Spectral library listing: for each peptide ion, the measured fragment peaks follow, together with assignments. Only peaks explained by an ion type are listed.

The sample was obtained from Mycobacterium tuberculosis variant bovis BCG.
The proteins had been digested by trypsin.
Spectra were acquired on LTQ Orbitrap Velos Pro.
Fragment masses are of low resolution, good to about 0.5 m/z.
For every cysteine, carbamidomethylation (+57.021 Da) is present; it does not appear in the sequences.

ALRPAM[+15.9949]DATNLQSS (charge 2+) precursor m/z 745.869
321.09=6 = y3
341.17=15 = b3
529.40=11 = b10²⁺
585.93=43 = b11²⁺
628.26=22 = a6
649.94=100 = b12²⁺
693.48=89 = b13²⁺
710.27=9 = y13²⁺
736.92=12 = precursor-H2O²⁺
842.33=10 = b8
943.44=12 = b9
944.53=5 = b9+i
1057.51=11 = b10
1058.51=6 = b10+i
1150.46=14 = y11
1151.43=6 = y11+i
1170.57=29 = b11
1171.55=13 = b11+i
Confidence: 0.99

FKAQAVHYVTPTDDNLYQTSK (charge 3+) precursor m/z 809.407
473.21=10 = b8²⁺
522.97=32 = b9²⁺
564.51=27 = b10-H2O²⁺
573.44=54 = b10²⁺
626.36=13 = y5
632.54=17 = y11-H2O²⁺
641.49=100 = y11²⁺
645.44=9 = b6
691.99=37 = y12²⁺
730.15=12 = b13²⁺
782.52=13 = b7
787.51=11 = b14²⁺
891.71=20 = y15²⁺
901.22=13 = b16²⁺
968.55=10 = y8
1044.54=23 = b9
1045.61=12 = b9+i
1046.73=13 = b18²⁺
1067.25=14 = y19-H2O²⁺
1076.26=68 = y19²⁺
1083.58=12 = y9
1127.66=9 = b10-H2O
1145.66=39 = b10
1146.62=22 = b10+i
1184.51=12 = y10
1281.58=50 = y11
1282.55=33 = y11+i
1382.72=21 = y12
1383.63=19 = y12+i
Confidence: 0.99

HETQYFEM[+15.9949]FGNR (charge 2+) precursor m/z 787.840
249.10=9 = b2-H2O
267.11=22 = b2
640.41=11 = y5
659.23=11 = b5
769.49=45 = y6
778.95=100 = precursor-H2O²⁺
806.36=9 = b6
916.42=22 = y7
935.40=11 = b7
1079.51=23 = y8
1207.56=11 = y9
1290.58=9 = y10-H2O
1291.53=10 = y10-NH3
1308.54=58 = y10
1309.54=32 = y10+i
1437.57=13 = y11
Confidence: 0.99